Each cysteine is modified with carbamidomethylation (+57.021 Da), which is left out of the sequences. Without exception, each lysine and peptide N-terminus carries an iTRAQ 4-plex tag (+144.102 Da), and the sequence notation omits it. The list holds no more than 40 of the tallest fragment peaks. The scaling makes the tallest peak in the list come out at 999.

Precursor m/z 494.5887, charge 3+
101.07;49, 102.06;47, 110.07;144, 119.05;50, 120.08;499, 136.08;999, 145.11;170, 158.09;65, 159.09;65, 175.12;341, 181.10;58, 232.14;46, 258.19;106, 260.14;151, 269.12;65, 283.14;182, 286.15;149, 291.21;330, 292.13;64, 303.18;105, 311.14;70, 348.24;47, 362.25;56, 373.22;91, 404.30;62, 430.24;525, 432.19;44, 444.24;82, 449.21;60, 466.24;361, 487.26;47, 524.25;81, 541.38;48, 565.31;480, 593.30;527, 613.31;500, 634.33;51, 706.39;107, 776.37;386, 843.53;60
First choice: DLGYIYFYQR, near certain
Formula: C69[13C]3H100N15[15N]O18
Theoretical neutral mass: 1480.7473 Da
Precursor error: -2.0 ppm
From protein: Ubiquitin carboxyl-terminal hydrolase 5 (Usp5, P56399)
Residues: 846-855
Precursor neutral mass: 1480.744 Da
Residues whose order the peaks leave open: none
Explained peaks:
* 101.07 = imm Q
* 120.08 = imm F
* 136.08 = imm Y
* 145.11 = cleaved tag
* 158.09 = y1-NH3
* 175.12 = y1
* 232.14 = a1
* 260.14 = b1
* 283.14 = internal YF-CO
* 286.15 = y2-NH3
* 292.13 = internal YQ
* 303.18 = y2
* 311.14 = internal YF
* 373.22 = b2
* 430.24 = b3
* 449.21 = y3-NH3
* 466.24 = y3
* 565.31 = a4
* 593.30 = b4
* 613.31 = y4
* 706.39 = b5
* 776.37 = y5

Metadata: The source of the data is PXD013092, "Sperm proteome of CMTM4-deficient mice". In terms of species, the sample is from Mus musculus. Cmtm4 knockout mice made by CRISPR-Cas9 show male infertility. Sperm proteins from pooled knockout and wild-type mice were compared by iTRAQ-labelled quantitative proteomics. The sample: material: sperm; itraq mix: Cmtm4 knockout and wild type. Peptides were generated by digestion with trypsin. Spectrometer: Q Exactive.